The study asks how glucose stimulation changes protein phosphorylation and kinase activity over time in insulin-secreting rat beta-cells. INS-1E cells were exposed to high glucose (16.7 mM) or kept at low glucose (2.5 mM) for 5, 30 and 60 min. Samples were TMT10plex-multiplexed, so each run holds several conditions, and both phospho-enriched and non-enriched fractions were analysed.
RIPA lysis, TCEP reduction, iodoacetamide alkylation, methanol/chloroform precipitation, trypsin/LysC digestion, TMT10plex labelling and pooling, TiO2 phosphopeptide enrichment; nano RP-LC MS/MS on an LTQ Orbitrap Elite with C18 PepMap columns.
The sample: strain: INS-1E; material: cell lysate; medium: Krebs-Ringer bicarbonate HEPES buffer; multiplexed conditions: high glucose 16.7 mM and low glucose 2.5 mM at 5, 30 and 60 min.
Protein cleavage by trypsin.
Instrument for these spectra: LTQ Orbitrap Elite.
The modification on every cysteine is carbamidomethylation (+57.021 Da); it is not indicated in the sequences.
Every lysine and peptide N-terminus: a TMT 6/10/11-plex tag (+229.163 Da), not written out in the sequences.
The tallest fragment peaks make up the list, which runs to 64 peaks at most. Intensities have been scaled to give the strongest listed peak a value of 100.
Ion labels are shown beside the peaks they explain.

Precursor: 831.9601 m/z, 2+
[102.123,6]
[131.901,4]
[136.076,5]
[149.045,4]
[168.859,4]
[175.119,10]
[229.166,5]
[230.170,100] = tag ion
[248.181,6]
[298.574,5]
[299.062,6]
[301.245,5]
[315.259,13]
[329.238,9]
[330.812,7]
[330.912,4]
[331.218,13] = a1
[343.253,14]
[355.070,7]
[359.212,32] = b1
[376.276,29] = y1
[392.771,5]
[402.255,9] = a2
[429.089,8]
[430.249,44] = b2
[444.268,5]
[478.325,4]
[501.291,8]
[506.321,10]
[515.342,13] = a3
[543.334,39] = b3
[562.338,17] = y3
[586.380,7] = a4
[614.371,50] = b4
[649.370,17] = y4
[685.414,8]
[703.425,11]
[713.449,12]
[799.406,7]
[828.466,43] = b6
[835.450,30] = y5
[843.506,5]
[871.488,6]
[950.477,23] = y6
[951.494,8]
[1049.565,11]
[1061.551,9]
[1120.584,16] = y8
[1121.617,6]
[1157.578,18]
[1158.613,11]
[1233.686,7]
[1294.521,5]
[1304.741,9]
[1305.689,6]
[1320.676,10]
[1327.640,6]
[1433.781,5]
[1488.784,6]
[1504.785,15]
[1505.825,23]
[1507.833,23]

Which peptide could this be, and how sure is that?
EALAVDWSGEK [near certain, 99%]

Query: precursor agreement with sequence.
Since the calculated m/z is 831.9588, the error works out to +1.6 ppm.

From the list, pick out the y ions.
y1, y3, y4, y5, y6 and y8.

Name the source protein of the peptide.
SUMO-activating enzyme subunit 1 (Sae1, Q6AXQ0), residues 221 to 231; the same sequence is also encoded elsewhere (other genes: 1).

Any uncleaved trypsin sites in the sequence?
None were missed.